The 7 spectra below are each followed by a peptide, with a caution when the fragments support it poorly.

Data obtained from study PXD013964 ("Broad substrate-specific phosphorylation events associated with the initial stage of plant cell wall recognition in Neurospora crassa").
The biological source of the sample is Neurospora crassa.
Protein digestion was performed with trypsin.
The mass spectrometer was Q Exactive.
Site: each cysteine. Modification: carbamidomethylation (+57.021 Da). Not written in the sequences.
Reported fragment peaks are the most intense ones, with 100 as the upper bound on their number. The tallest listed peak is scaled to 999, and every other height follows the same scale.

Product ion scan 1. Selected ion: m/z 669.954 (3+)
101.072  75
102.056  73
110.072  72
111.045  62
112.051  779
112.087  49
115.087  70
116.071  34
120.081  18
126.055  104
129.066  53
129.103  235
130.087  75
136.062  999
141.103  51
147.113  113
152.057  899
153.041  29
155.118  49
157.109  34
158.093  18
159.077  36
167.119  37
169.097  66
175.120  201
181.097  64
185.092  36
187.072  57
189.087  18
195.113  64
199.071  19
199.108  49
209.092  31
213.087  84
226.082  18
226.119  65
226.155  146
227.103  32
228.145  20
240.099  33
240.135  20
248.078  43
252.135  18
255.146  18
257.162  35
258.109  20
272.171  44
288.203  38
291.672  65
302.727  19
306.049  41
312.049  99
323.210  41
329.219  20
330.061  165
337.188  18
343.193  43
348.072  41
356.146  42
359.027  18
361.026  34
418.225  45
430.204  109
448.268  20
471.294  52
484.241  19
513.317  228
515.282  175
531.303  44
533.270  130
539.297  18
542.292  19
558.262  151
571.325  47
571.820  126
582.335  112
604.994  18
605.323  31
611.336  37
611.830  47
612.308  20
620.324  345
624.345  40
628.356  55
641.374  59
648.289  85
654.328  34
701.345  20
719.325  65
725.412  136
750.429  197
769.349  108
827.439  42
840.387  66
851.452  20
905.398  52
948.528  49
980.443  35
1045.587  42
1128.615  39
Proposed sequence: ARSDQPDES[Phospho]DGEQPQLR
How sure: 90%
Elemental formula: C76H123N26O36P; Theoretical neutral mass: 2006.8331 Da; Intensity explained: 13%; Source protein: FYVE-domain-containing protein (NCU08360, Q7SGQ5); Measured neutral mass: 2006.840 Da
Matched peaks: 101.072: imm(Q); 102.056: imm(E); 112.087: imm(R-NH3); 157.109: y1-H2O; 158.093: b3^2; 175.120: y1; 228.145: b2; 257.162: y4^2; 288.203: y2; 430.204: b4; 513.317: y4; 558.262: b5; 624.345: y5-NH3; 641.374: y5; 827.439: y7

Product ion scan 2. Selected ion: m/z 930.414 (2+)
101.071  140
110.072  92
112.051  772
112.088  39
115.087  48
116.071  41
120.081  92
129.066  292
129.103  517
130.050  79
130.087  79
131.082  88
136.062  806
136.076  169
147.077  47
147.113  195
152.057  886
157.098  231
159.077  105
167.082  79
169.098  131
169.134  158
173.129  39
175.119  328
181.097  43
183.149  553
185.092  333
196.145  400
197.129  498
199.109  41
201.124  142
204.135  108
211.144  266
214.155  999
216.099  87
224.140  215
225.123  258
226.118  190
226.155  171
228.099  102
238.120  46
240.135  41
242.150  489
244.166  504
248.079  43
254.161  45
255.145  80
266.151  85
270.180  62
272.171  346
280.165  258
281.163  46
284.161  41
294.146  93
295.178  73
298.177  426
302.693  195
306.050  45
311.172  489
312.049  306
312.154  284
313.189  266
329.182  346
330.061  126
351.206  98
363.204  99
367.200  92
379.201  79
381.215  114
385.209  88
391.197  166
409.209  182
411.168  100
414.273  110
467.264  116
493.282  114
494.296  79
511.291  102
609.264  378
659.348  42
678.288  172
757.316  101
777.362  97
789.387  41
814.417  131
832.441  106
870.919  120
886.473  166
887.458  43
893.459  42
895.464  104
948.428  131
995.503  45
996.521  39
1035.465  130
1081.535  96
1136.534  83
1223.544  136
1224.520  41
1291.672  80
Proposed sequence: QISPLSTSGNVS[Phospho]PTS[Phospho]PK
How sure: 98%
Elemental formula: C72H124N20O33P2; Theoretical neutral mass: 1858.8115 Da; Intensity explained: 38%; Source protein: FYVE-type domain-containing protein (NCU08974, Q7S2Z5); Measured neutral mass: 1858.813 Da
Matched peaks: 101.071: a1; 129.103: y1-H2O; 130.087: y1-NH3; 147.113: y1; 214.155: a2; 224.140: b2-H2O; 225.123: b2-NH3; 226.155: y2-H2O; 242.150: b2; 244.166: y2; 280.165: internal ISP-H2O; 298.177: internal ISP; 311.172: b3-H2O; 312.154: b3-NH3; 313.189: y3-H3PO4; 329.182: b3; 385.209: internal SPLS; 409.209: b4-NH3; 411.168: y3; 511.291: y5-H3PO4; 609.264: y5; 678.288: y6-H3PO4; 757.316: y14-H2O^2; 777.362: y7-H3PO4; 948.428: y9-H3PO4

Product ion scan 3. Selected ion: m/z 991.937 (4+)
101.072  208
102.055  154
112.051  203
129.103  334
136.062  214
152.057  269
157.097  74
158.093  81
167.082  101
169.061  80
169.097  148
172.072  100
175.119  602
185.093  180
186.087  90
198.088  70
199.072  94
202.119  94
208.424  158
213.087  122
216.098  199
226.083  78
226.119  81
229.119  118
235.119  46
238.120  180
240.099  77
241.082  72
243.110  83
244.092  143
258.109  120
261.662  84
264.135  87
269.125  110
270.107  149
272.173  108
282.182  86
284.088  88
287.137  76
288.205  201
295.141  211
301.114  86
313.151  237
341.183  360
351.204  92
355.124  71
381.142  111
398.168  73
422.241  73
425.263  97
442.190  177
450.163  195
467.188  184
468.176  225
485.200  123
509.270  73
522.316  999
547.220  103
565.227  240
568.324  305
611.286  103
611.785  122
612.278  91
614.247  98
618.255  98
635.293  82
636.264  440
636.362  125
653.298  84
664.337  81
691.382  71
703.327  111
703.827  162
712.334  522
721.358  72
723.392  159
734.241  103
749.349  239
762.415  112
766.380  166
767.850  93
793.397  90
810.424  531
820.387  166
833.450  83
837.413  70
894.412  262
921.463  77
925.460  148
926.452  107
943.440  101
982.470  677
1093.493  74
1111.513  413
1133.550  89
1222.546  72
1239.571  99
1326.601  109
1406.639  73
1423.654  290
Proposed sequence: QGTES[Phospho]PALATSST[Phospho]PDKPASLAAGNEPSQEGDSSNPHIR
How sure: 35%
Alternative assignments: QGTES[Phospho]PALATSS[Phospho]TPDKPASLAAGNEPSQEGDSSNPHIR, 15%; QGTES[Phospho]PALATSSTPDKPAS[Phospho]LAAGNEPSQEGDSSNPHIR, 15%; QGTES[Phospho]PALATS[Phospho]STPDKPASLAAGNEPSQEGDSSNPHIR, 15%
The doubt is over which residue is modified.
Source protein: YAG7-like dimerisation domain-containing protein (NCU03399, Q7RY12); Measured neutral mass: 3963.719 Da
Matched peaks under the best match: 101.072: a1; 102.055: imm(E); 157.097: internal PS-CO; 158.093: a2; 167.082: internal PS-H2O; 169.061: b2-NH3; 169.097: internal PA; 172.072: internal GN; 175.119: y1; 185.093: internal PS; 186.087: b2; 198.088: internal SQ-H2O; 213.087: internal PD; 216.098: internal SQ; 226.083: internal NE-H2O; 235.119: internal PH; 240.099: internal QE-H2O; 243.110: internal AGN; 244.092: internal NE; 258.109: internal QE; 261.662: y4^2; 269.125: b3-H2O; 270.107: b3-NH3; 282.182: internal PAL; 287.137: b3; 288.205: y2; 295.141: internal PSQ-H2O; 301.114: internal GNE; 313.151: internal PSQ; 341.183: internal PDK; 398.168: b4-H2O; 425.263: y3; 485.200: b5-H3PO4; 509.270: internal PDKPA; 522.316: y4; 611.286: y11-H2O^2; 611.785: y11-NH3^2; 614.247: internal PSQEGD; 636.362: y5; 653.298: b7-H3PO4; 703.327: y13-H2O^2; 703.827: y13-NH3^2; 712.334: y13^2; 723.392: y6; 734.241: b7-NH3; 766.380: b8-H3PO4; 767.850: y14-H2O^2; 793.397: y7-NH3; 810.424: y7; 837.413: b9-H3PO4; 925.460: y8; 982.470: y9; 1093.493: y10-H2O; 1111.513: y10; 1222.546: y11-NH3; 1239.571: y11; 1326.601: y12; 1406.639: y13-NH3; 1423.654: y13

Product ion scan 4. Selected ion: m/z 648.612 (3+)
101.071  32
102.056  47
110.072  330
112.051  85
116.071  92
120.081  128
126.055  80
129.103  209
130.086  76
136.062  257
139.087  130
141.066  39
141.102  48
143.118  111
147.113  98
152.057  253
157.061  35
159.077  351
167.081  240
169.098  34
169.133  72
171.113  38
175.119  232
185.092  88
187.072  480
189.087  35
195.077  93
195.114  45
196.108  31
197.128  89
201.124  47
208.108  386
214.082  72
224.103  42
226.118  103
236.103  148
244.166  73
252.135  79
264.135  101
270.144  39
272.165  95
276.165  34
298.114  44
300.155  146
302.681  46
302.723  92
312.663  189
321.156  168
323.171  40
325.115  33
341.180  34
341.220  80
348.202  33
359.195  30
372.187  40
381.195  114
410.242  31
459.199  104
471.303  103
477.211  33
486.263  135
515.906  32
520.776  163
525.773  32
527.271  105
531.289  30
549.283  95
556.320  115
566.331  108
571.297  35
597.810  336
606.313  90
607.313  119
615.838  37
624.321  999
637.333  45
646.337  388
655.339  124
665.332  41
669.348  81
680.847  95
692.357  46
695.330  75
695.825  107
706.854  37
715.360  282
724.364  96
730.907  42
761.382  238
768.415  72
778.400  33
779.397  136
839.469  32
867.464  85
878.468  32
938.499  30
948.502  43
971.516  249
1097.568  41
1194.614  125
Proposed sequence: ADQGGS[Phospho]NHGIARTS[Phospho]RTR
How sure: 50%
Alternative assignments: ADQGGS[Phospho]NHGIART[Phospho]SRTR, 30%; ADQGGS[Phospho]NHGIARTSRT[Phospho]R, 10%
The doubt is over which residue is modified.
Source protein: Geranylgeranyl transferase type-2 subunit alpha (NCU01571, Q1K4W9); Measured neutral mass: 1942.814 Da
Matched peaks under the best match: 101.071: imm(Q); 110.072: imm(H); 159.077: a2; 175.119: y1; 187.072: b2; 276.165: y2; 520.776: y8^2; 549.283: y9^2; 1097.568: y9

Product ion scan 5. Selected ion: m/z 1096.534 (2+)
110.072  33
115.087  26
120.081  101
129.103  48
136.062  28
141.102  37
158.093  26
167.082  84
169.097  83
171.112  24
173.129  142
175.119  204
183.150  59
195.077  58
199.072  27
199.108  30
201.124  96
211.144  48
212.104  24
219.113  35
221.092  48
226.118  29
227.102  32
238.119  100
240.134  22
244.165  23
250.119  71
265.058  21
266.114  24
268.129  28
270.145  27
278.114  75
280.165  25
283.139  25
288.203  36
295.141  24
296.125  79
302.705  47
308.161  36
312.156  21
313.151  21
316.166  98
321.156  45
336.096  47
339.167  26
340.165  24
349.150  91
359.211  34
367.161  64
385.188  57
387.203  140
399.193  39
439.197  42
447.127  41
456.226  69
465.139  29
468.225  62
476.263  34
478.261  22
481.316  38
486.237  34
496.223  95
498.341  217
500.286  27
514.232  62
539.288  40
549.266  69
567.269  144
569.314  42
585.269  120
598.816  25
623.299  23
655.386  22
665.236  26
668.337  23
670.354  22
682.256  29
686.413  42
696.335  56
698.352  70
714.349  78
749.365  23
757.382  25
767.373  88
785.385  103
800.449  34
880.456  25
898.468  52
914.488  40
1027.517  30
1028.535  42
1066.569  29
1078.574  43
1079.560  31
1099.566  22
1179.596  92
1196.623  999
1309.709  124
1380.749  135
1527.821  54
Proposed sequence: SIES[Phospho]PAFAIPANNNGMPLIR
How sure: 95%
Elemental formula: C93H151N26O31PS; Theoretical neutral mass: 2191.0497 Da; Intensity explained: 55%; Source protein: Bromodomain protein-3 (bdp-3, V5IPQ4); Measured neutral mass: 2191.053 Da
Matched peaks: 120.081: imm(F); 141.102: internal PA-CO; 158.093: y1-NH3; 169.097: internal PA; 173.129: a2; 175.119: y1; 183.150: internal IP-CO; 201.124: b2; 211.144: internal IP; 219.113: internal AF; 265.058: internal S[Phospho]P; 283.139: internal PAN; 288.203: y2; 312.156: b3-H2O; 316.166: internal PAF; 336.096: internal S[Phospho]PA; 387.203: internal PAFA; 399.193: b4-H3PO4; 465.139: internal ES[Phospho]PA; 481.316: y4-NH3; 498.341: y4; 500.286: internal PAFAI; 598.816: y11^2; 686.413: y6; 714.349: b7-H3PO4; 785.385: b8-H3PO4; 800.449: y7; 898.468: b9-H3PO4; 914.488: y8; 1028.535: y9; 1066.569: b11-H3PO4; 1099.566: y10; 1179.596: y11-NH3; 1196.623: y11; 1309.709: y12; 1380.749: y13; 1527.821: y14

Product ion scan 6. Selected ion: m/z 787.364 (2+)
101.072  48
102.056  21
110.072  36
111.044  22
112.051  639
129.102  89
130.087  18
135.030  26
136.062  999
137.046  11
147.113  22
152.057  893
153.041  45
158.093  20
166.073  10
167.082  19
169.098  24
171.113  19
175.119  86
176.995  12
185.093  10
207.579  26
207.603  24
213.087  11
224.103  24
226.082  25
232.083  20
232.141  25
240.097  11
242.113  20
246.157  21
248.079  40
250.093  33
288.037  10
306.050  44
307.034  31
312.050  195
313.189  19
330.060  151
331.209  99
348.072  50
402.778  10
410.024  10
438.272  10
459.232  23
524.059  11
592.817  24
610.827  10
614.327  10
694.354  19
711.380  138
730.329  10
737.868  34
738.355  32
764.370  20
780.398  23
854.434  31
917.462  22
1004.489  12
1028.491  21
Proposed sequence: LAQS[Phospho]ASHSPPADVGR isolated at M+1
How sure: 90%
Elemental formula: C62H102N21O25P; Theoretical neutral mass: 1571.7093 Da; Intensity explained: 15%; Measured neutral mass: 1572.713 Da (M+1 peak)
Matched peaks: 101.072: imm(Q); 110.072: imm(H); 158.093: y1-NH3; 175.119: y1; 232.141: y2; 313.189: b3; 331.209: y3; 459.232: y9-H2O^2; 614.327: y6; 694.354: y7-NH3; 711.380: y7; 730.329: y14^2; 737.868: precursor-H3PO4^2; 764.370: b8-H3PO4; 780.398: y8-H2O; 917.462: y9-H2O; 1004.489: y10-H2O

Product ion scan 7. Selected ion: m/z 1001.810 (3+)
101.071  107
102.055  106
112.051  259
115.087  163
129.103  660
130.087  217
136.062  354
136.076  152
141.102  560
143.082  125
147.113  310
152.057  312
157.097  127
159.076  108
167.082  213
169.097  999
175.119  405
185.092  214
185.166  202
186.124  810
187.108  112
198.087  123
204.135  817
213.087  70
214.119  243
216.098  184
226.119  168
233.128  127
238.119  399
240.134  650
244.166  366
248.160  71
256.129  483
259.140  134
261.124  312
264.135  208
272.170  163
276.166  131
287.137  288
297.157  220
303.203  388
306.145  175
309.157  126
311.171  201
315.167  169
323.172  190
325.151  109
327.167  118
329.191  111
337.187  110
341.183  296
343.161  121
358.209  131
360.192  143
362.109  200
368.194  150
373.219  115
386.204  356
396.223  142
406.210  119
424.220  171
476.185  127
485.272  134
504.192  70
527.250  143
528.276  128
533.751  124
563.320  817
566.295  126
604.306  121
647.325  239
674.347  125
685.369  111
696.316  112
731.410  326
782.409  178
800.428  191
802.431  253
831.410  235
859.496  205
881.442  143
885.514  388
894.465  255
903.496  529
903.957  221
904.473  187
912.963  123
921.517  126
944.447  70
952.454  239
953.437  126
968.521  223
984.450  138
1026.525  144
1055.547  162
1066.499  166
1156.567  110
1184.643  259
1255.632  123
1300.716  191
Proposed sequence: ASGAVVGSGTNSPAPASPAAAESPAS[Phospho]PAPYVGK
How sure: 90%
Elemental formula: C126H200N35O48P; Theoretical neutral mass: 3002.4023 Da; Intensity explained: 46%; Source protein: Pre-mRNA-processing ATP-dependent RNA helicase prp-5 (prp-5, Q7SH33); Measured neutral mass: 3002.408 Da
Matched peaks: 102.055: imm(E); 129.103: y1-H2O; 130.087: y1-NH3; 136.076: imm(Y); 147.113: y1; 159.076: b2; 186.124: y2-H2O; 187.108: y2-NH3; 198.087: b3-H2O; 204.135: y2; 214.119: internal AAA; 216.098: b3; 238.119: internal SPA-H2O; 240.134: internal APA; 256.129: internal SPA; 259.140: a4; 287.137: b4; 303.203: y3; 311.171: internal PAAA; 315.167: internal SGAV; 327.167: internal APAS; 337.187: internal PAPA; 343.161: internal AAAE; 358.209: a5; 360.192: internal PYV; 368.194: b5-H2O; 386.204: b5; 424.220: internal PAPAS; 485.272: b6; 527.250: internal PAAAES; 528.276: y11-H3PO4^2; 533.751: y10^2; 563.320: y5; 731.410: y7; 800.428: y8-H3PO4; 968.521: y10-H3PO4; 1055.547: y11-H3PO4; 1066.499: y10; 1156.567: b14; 1255.632: y13-H3PO4